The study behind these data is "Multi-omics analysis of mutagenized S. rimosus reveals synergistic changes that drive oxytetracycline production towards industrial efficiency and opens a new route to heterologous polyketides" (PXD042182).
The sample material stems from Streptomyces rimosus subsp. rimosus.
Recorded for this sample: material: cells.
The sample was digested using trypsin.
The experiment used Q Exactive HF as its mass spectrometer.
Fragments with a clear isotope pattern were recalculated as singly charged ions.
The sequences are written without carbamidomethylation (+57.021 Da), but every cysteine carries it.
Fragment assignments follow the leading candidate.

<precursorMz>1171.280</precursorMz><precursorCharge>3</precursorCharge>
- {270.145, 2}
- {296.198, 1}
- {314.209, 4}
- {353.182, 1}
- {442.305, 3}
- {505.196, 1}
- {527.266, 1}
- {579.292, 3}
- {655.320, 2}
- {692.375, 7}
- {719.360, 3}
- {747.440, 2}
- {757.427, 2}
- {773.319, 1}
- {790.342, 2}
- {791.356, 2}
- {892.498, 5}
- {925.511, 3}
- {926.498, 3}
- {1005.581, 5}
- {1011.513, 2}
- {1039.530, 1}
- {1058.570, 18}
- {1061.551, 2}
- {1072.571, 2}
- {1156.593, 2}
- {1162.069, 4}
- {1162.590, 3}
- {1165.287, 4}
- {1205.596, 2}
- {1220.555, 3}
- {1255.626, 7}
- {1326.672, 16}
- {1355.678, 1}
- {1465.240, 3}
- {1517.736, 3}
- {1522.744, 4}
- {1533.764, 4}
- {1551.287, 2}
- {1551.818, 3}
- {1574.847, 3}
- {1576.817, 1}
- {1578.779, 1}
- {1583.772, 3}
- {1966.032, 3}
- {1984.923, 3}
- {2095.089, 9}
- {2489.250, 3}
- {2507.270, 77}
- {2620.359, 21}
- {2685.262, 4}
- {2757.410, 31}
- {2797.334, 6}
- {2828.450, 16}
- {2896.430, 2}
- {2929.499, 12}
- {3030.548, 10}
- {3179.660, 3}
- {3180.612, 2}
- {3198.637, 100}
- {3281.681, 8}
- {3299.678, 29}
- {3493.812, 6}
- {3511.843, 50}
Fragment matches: 1326.67 [y11]; 1583.77 [y13]; 1966.03 [y17]; 2095.09 [y18]; 2507.27 [y22]; 2620.36 [y23]; 2757.41 [y24]; 2828.45 [y25]; 2929.50 [y26]; 1465.24 [y26 2+]; 3030.55 [y27]; 1551.29 [y28 2+]; 3198.64 [y29]; 3299.68 [y30]; 314.21 [b3]; 892.50 [b9]; 1005.58 [b10]; 655.32 [y11-NH3 2+]; 719.36 [y12-NH3 2+]; 1039.53 [y18-NH3 2+]; 2489.25 [y22-H2O]; 3180.61 [y29-H2O]; 3281.68 [y30-H2O]; 296.20 [b3-H2O]; 1165.29 [precursor-H2O 3+]; 3511.84 [precursor]; 270.15 [int TPA]; 579.29 [int PATTAH]
Likeliest peptide: VLTPATTAHLPSLDELGLVEQPPATEEELRER [0.90]
Chemical formula: C153H251N41O53 | Backbone bonds with an ion: 13 of 31 | Protein: Lysine--tRNA ligase (lysX1, A0ABY3YUJ0) | Location: 578-609 | Protein's organism: Streptomyces rimosus | Observed mass: 3510.818 Da | Order taken from the database: V1-L2, P11-D14, L16-V19, E20-Q21, P22-R32